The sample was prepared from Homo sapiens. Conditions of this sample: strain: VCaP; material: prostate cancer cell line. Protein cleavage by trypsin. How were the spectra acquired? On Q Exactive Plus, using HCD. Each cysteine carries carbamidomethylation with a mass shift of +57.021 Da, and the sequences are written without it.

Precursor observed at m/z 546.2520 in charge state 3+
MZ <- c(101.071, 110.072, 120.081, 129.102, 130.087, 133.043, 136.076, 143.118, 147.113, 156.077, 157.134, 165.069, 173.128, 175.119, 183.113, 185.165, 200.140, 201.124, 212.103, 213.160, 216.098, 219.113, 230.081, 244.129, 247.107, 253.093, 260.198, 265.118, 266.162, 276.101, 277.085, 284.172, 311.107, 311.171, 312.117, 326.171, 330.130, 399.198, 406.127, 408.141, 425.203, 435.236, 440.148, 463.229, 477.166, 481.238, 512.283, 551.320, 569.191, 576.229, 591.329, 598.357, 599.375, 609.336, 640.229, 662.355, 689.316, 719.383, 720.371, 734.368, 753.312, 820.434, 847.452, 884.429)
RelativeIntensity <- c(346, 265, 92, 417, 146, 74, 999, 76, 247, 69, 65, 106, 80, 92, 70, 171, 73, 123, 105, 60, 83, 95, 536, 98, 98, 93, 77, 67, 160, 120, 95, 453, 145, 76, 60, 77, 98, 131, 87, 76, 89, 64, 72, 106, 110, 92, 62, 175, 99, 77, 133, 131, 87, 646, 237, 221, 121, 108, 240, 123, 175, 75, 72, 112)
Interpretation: YM(ox)EEAIM(ox)QPLDHK - 99%
Modifications: oxidation on M2 and oxidation on M7
Calculated mass: 1635.7273 Da
Error: +4.2 ppm
Share of listed intensity explained: 65%
Backbone bonds with an ion: 10 of 12
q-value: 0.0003
Organism: Homo sapiens
Stretches of unproven order: Y1-M2, M7-Q8
Interpreted peaks: immonium Q at 101.071, immonium H at 110.072, y1-H2O at 129.102, y1-NH3 at 130.087, immonium Y at 136.076, y1 at 147.113, b2-CH4SO at 247.107, internal-DH at 253.093, y2-H2O at 266.162, internal-M(ox)Q at 276.101, internal-M(ox)E at 277.085, y2 at 284.172, b2 at 311.107, internal-EEA-H2O at 312.117, internal-PLD at 326.171, internal-EEA at 330.130, y3 at 399.198, internal-M(ox)EE at 406.127, b3 at 440.148, internal-PLDH at 463.229, internal-M(ox)EEA at 477.166, y4 at 512.283, b4 at 569.191, b5-CH4SO at 576.229, y5-H2O at 591.329, y5 at 609.336, b5 at 640.229, b6-CH4SO at 689.316, y6-H2O at 719.383, y6-NH3 at 720.371, b6 at 753.312, y7-CH4SO at 820.434, y7 at 884.429